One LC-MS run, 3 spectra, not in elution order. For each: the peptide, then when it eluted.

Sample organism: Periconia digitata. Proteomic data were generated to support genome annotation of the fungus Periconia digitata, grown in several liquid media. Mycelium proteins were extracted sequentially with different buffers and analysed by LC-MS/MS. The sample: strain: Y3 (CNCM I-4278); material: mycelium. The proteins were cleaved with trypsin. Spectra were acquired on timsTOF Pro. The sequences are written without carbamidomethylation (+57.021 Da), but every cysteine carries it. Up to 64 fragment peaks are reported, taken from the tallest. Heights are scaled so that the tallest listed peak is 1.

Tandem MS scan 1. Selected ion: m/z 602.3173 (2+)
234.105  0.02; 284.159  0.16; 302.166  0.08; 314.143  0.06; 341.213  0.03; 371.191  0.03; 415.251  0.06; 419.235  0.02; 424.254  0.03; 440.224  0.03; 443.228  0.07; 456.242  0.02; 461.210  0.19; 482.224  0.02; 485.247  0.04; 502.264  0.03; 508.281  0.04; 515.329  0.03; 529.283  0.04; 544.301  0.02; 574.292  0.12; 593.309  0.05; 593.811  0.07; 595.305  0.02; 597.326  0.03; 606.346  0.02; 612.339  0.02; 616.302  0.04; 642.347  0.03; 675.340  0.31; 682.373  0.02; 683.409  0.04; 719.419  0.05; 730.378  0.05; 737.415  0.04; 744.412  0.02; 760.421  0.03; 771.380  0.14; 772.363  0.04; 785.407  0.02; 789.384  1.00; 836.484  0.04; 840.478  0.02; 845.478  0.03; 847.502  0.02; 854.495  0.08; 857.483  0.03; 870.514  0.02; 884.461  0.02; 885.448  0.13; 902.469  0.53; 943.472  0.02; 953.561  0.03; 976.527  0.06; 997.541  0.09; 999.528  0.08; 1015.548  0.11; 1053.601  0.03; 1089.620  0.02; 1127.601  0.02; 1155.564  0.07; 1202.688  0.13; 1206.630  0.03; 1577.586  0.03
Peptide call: STLINTIFASH (0.99)
Peak identities: {"b3-18": 284.159, "b3": 302.166, "y3": 314.143, "internal-LIN": 341.213, "b4": 415.251, "y8-17^2": 443.228, "y4": 461.210, "y9^2": 508.281, "y5": 574.292, "parent-18^2": 593.309, "parent-18^2 isotope": 593.811, "y6": 675.340, "y7-17": 772.363, "y7": 789.384, "y8-18": 884.461, "y8": 902.469, "y9-18": 997.541, "y9": 1015.548}
RT: 35.0 min

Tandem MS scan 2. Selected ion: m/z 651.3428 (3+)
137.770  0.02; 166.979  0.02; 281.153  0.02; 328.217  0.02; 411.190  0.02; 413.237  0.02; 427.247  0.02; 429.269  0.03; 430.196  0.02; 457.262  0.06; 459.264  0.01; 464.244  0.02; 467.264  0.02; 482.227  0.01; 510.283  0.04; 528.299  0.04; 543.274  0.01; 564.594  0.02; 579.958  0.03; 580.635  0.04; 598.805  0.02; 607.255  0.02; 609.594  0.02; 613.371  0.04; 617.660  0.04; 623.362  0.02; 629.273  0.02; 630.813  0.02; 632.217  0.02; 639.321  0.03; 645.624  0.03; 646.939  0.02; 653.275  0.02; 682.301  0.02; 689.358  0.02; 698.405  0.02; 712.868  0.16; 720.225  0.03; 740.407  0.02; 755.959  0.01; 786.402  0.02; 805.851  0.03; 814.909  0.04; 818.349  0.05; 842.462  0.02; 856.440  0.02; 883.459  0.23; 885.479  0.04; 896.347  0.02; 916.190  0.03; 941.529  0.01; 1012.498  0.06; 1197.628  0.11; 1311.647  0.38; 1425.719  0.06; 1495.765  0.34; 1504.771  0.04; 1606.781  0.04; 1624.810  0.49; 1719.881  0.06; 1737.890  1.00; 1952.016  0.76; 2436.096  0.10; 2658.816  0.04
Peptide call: TLLEAIDAIEPPSRPSDK (0.99)
Peak identities: {"b3": 328.217, "internal-IDAI": 413.237, "a4": 429.269, "b4": 457.262, "b5": 528.299, "y17^3": 617.660, "y6": 689.358, "y13^2": 712.868, "y7": 786.402, "y8": 883.459, "y9": 1012.498, "y12": 1311.647, "y14": 1495.765, "y15": 1624.810, "y16-18": 1719.881, "y16": 1737.890, "parent": 1952.016}
RT: 33.0 min

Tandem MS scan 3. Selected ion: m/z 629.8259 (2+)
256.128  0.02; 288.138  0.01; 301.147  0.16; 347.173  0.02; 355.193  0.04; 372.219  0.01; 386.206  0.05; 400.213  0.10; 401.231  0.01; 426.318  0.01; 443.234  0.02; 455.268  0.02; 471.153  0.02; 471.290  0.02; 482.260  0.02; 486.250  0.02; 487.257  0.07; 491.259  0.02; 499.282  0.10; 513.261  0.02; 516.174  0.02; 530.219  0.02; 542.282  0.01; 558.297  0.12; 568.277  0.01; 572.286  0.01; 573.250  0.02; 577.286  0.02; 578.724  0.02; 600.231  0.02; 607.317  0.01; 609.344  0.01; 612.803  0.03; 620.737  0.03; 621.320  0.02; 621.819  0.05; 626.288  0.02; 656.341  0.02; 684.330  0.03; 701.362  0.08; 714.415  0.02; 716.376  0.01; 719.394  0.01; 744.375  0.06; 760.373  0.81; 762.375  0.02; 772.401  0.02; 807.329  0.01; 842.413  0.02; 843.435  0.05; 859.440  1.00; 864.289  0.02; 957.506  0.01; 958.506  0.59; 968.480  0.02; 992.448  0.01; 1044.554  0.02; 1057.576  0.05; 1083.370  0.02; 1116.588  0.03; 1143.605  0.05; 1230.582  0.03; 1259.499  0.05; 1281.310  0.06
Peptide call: SNVVVMAATNRP (0.99)
Peak identities: {"b3": 301.147, "a4": 372.219, "y3": 386.206, "b4": 400.213, "internal-ATNR": 443.234, "a5": 471.290, "b5-17": 482.260, "y4": 487.257, "b5": 499.282, "y5": 558.297, "b11^2": 572.286, "parent-17^2": 621.320, "b7-17": 684.330, "b7": 701.362, "y7": 760.373, "b8": 772.401, "y8-17": 842.413, "y8": 859.440, "y9": 958.506, "y10": 1057.576, "b11": 1143.605}
RT: 19.0 min